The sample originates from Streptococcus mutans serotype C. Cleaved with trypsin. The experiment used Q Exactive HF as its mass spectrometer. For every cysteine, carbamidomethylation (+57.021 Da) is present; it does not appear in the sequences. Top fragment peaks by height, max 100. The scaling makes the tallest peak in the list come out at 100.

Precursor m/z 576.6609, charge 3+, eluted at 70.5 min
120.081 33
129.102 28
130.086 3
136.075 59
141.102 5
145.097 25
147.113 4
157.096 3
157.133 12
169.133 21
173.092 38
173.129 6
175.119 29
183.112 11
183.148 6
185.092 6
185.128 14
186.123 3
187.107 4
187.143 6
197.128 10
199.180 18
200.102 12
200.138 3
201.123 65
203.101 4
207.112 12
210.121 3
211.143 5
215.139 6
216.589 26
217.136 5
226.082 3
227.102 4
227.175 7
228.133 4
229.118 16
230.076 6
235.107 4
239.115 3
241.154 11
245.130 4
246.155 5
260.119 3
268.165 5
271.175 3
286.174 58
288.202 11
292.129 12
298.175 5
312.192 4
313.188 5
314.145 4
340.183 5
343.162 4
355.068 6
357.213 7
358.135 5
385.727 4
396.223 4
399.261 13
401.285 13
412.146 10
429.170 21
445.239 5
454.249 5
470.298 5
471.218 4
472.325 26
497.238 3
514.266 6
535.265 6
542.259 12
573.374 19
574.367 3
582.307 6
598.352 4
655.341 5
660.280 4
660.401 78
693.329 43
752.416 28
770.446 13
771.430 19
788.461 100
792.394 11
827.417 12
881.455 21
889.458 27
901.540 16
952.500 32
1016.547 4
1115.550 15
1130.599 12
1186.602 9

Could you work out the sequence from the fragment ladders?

The precursor, m/z 576.6609 with charge state 3+, has neutral mass 1726.961 Da.

y fragments, read from the C-terminus, starting with one water and one proton (19.018):
y1 175.119: +156.101 = R
y2 288.202: +113.083 = L/I
y3 401.285: +113.083 = L/I
y4 472.325: +71.040 = A
y5 573.374: +101.049 = T
y6 660.401: +87.027 = S
y7 788.461: +128.060 = Q
y8 901.540: +113.079 = L/I
y10 1130.599: +229.059 = a gap that fits D + N (order open)
Subtracting the last y ion from MH+: 597.37 = a stretch that the mass alone does not identify

b series from the N-terminal end, starting value H+ (1.007):
b2 173.092: +172.085 = a gap that fits A + T (order open)
b3 286.174: +113.082 = L/I
b4 399.261: +113.087 = L/I
b5 470.298: +71.037 = A
b6 598.352: +128.054 = Q
b8 827.417: +229.065 = a gap that fits D + N (order open)

Sequence with mass gaps: [172.085]LLAQ[229.065]LQSTALLR. Each L may be isoleucine.

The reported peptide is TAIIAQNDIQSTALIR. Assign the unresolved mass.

Gap 172.085 -> TA (172.085)
Gap 229.065 -> ND (229.070)
Whole peptide: calculated 1726.958 Da, measured 1726.961.

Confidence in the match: confident, 99%
Marked peaks: 175.12 y1 | 288.20 y2 | 401.29 y3 | 472.33 y4 | 573.37 y5 | 660.40 y6 | 788.46 y7 | 901.54 y8 | 1130.60 y10 | 173.09 b2 | 286.17 b3 | 399.26 b4 | 470.30 b5 | 598.35 b6 | 827.42 b8 | 271.18 y2-17 | 770.45 y7-18 | 771.43 y7-17 | 385.73 y7-18(2+) | 268.17 b3-18 | 145.10 a2 | 313.19 IAQ internal | 314.15 AQN internal | 343.16 NDI internal | 358.14 QND internal | 429.17 AQND internal | 471.22 QNDI internal
Probably mixed in: DITTLAYAEGLQAHAR/3 at m/z 577.30, with 229.12 b2 | 246.16 y2 | 454.25 y4 | 582.31 y5 | 752.42 y7 | 881.46 y8 | 952.50 y9 | 1115.55 y10